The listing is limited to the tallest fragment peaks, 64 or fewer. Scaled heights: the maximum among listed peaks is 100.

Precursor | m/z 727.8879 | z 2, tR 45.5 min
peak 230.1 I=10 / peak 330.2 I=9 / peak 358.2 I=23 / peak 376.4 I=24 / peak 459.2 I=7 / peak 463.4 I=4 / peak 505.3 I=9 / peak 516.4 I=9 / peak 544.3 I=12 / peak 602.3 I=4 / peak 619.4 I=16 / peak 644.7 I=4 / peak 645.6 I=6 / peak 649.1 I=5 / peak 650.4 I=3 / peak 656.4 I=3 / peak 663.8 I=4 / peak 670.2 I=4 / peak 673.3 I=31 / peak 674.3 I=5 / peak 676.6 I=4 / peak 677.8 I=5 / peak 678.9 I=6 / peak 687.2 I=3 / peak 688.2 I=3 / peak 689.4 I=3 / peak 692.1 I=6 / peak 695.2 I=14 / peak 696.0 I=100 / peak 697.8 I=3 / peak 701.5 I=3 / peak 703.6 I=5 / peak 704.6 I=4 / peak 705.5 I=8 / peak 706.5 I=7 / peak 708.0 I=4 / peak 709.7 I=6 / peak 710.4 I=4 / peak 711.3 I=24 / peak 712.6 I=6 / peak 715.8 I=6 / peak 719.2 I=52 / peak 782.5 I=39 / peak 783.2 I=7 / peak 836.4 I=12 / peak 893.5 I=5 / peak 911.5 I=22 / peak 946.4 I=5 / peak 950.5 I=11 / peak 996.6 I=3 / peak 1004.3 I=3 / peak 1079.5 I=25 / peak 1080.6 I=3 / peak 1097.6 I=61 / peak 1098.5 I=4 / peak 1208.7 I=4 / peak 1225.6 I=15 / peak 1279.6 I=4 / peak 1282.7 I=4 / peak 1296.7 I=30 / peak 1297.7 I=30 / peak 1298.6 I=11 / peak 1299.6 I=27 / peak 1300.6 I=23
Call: [+229.1629]-QWEYNEK[+229.1629]
Estimated confidence: 99%
PTMs: a TMT 6/10/11-plex tag on the N-terminus and a TMT 6/10/11-plex tag on K7 | Formula: C61[13C]8H101N13[15N]2O19 | Calculated mass: 1453.7607 Da | Mass error: +0.4 ppm | Matched intensity: 46% | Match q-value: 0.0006 | Organism: Homo sapiens
Annotation:
peak 230.1 I=10 <unassigned> / peak 330.2 I=9 <a1> / peak 358.2 I=23 <b1> / peak 376.4 I=24 <y1> / peak 459.2 I=7 <unassigned> / peak 463.4 I=4 <unassigned> / peak 505.3 I=9 <y2> / peak 516.4 I=9 <a2> / peak 544.3 I=12 <b2> / peak 602.3 I=4 <y3-NH3> / peak 619.4 I=16 <y3> / peak 644.7 I=4 <unassigned> / peak 645.6 I=6 <unassigned> / peak 649.1 I=5 <unassigned> / peak 650.4 I=3 <unassigned> / peak 656.4 I=3 <b3-NH3> / peak 663.8 I=4 <unassigned> / peak 670.2 I=4 <unassigned> / peak 673.3 I=31 <b3> / peak 674.3 I=5 <b3 iso1> / peak 676.6 I=4 <unassigned> / peak 677.8 I=5 <unassigned> / peak 678.9 I=6 <unassigned> / peak 687.2 I=3 <unassigned> / peak 688.2 I=3 <unassigned> / peak 689.4 I=3 <unassigned> / peak 692.1 I=6 <unassigned> / peak 695.2 I=14 <unassigned> / peak 696.0 I=100 <unassigned> / peak 697.8 I=3 <unassigned> / peak 701.5 I=3 <unassigned> / peak 703.6 I=5 <unassigned> / peak 704.6 I=4 <unassigned> / peak 705.5 I=8 <unassigned> / peak 706.5 I=7 <unassigned> / peak 708.0 I=4 <unassigned> / peak 709.7 I=6 <unassigned> / peak 710.4 I=4 <unassigned> / peak 711.3 I=24 <unassigned> / peak 712.6 I=6 <unassigned> / peak 715.8 I=6 <unassigned> / peak 719.2 I=52 <precursor-H2O++> / peak 782.5 I=39 <y4> / peak 783.2 I=7 <unassigned> / peak 836.4 I=12 <b4> / peak 893.5 I=5 <y5-H2O> / peak 911.5 I=22 <y5> / peak 946.4 I=5 <unassigned> / peak 950.5 I=11 <b5> / peak 996.6 I=3 <unassigned> / peak 1004.3 I=3 <unassigned> / peak 1079.5 I=25 <b6> / peak 1080.6 I=3 <unassigned> / peak 1097.6 I=61 <y6> / peak 1098.5 I=4 <y6 iso1> / peak 1208.7 I=4 <unassigned> / peak 1225.6 I=15 <unassigned> / peak 1279.6 I=4 <unassigned> / peak 1282.7 I=4 <unassigned> / peak 1296.7 I=30 <unassigned> / peak 1297.7 I=30 <unassigned> / peak 1298.6 I=11 <unassigned> / peak 1299.6 I=27 <unassigned> / peak 1300.6 I=23 <unassigned>

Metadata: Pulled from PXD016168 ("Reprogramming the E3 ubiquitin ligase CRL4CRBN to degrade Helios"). This sample is of Homo sapiens origin. The sample: run type: fraction series; strain: Jurkat; material: cells; health: T-cell acute lymphoblastic leukemia cell line; time: 4 hours; tmt channels: vehicle (DMSO) x3, ALV1 1 µM, ALV2 1 µM; fraction: 9. Enzyme: trypsin. The fragmentation method was CID, and the measurements were made on Orbitrap Fusion Lumos. Low-resolution MS/MS; allow 0.5 m/z on fragment masses.